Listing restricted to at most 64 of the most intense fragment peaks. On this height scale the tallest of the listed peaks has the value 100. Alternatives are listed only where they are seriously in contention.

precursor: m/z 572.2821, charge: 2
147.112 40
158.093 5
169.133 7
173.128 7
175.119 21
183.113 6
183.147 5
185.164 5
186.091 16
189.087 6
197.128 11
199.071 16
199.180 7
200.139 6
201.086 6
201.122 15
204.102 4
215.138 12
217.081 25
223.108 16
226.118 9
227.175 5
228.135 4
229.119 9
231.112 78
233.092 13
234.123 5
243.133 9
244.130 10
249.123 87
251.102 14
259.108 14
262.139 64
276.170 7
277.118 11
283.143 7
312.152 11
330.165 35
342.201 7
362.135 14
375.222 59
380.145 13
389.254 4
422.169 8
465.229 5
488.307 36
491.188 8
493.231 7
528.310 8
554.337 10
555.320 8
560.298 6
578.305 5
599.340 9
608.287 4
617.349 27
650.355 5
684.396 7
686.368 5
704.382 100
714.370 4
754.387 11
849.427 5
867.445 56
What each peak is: y1 147.112, y2 262.139, y3 375.222, y4 488.307, y5 617.349, y6 704.382, y7 867.445, b2 277.118, y2-H2O 244.130, y5-H2O 599.340, y6-H2O 686.368, y7-H2O 849.427, b2-H2O 259.108, b3-H2O 422.169, a2 249.123, int SE-CO 189.087, int SE-H2O 199.071, int IL-CO 199.180, int LD-CO 201.122, int EI-CO 215.138, int SE 217.081, int YS-CO 223.108, int IL 227.175, int LD 229.119, int YS-H2O 233.092, int EI 243.133, int YS 251.102, int SEI 330.165, int ILD 342.201, int YSE-H2O 362.135, int YSE 380.145, int YSEI 493.231
Likeliest peptide: EFYSEILDK
Certainty: 0.99
Modifications: none
Molecular formula: C53H78N10O18
Calculated monoisotopic mass: 1142.5496 Da
Matched intensity: 71%
Cleavages seen: 7 of 8
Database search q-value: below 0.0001
Protein match: Large ribosomal subunit protein bL28m (MRPL28, Q13084)
Residues: 113-121
Organism: Homo sapiens
Residues whose order the peaks leave open: E1-F2

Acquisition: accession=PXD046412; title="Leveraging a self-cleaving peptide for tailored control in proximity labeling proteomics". The sample was obtained from Homo sapiens. The sample: material: cells; extract: streptavidin pull-down of biotinylated proteins. Digestion protease: trypsin. Data were collected on Q Exactive HF. These are deconvoluted peaks, so an ion of higher charge, the precursor included, can appear at its 1+ m/z.